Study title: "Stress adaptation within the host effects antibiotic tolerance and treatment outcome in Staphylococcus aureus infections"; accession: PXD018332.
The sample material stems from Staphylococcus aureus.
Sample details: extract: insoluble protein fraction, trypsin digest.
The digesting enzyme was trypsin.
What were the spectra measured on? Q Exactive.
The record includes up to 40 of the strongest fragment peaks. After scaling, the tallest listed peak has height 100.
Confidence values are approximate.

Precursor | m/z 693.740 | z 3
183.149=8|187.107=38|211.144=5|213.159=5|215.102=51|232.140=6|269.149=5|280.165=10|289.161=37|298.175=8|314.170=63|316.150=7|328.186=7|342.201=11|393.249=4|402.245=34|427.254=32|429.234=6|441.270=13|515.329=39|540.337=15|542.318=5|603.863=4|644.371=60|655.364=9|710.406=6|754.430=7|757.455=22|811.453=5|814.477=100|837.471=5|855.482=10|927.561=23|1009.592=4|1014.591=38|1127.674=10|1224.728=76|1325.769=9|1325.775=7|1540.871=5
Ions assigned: y2 at 232.140; y3 at 289.161; y4 at 402.245; y5 at 515.329; y6 at 644.371; y7 at 757.455; y8 at 814.477; y9 at 927.561; y10 at 1014.591; y11 at 1127.674; y12 at 1224.728; y13 at 1325.775; b2 at 215.102; b3 at 314.170; b4 at 427.254; b5 at 540.337; b6 at 655.364; b7 at 754.430; b8 at 855.482; y12-H2O 2+ at 603.863; b8-H2O at 837.471; a2 at 187.107; internal-PL-CO at 183.149; internal-PL at 211.144; internal-VL at 213.159; internal-VTP-H2O at 280.165; internal-VTP at 298.175; internal-DVT at 316.150; internal-LDV at 328.186; internal-LLD at 342.201; internal-LDVT at 429.234; internal-VLLD at 441.270
Plausible peptides:
#1 DVVLLDVTPLSLGIEILGGR [0.99]
Calculated monoisotopic mass: 2078.1987 Da
Bond coverage: 17 of 19
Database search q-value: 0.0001